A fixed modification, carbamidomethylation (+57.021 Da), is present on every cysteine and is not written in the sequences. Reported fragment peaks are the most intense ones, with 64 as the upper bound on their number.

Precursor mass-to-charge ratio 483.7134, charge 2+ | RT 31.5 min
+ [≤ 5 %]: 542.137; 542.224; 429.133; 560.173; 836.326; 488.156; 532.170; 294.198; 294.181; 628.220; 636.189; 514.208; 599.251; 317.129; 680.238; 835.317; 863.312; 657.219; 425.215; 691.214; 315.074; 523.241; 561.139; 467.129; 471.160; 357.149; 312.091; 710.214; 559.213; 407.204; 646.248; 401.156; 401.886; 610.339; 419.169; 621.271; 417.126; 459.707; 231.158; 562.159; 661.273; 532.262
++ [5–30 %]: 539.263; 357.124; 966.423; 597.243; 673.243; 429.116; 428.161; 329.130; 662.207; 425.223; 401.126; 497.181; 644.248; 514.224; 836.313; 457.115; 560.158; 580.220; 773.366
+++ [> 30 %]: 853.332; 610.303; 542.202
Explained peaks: y6 853.332; y5 610.303; b4 542.202; y4 539.263; b2 357.124; prec 966.423; b5 673.243; internal Y(+79.97)AN 429.116; b3 428.161; a2 329.130; y3 425.223; y6-NH3 836.313; internal Y(+79.97)ANM 560.158; y2 294.181; a4 514.208; internal ANM 317.129; internal Y(+79.97)A 315.074
Peptide call: IY(+79.97)ANMFK (prob. 0.99)
PTMs: phosphorylation on Y2
Precursor mass error: +4.2 ppm
Cleavages seen: 5 of 6
Source protein: Peptidyl-prolyl cis-trans isomerase FKBP5 (FKBP5, Q13451)
Residues: 408-414
Precursor neutral mass: 965.412 Da

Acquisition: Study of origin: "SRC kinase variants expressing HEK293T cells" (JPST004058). The biological source of the sample is Homo sapiens. Sample details: strain: HEK293T; material: cell lysate; extract: TiO2 phosphopeptide enrichment. The peptides come from proteins digested with trypsin.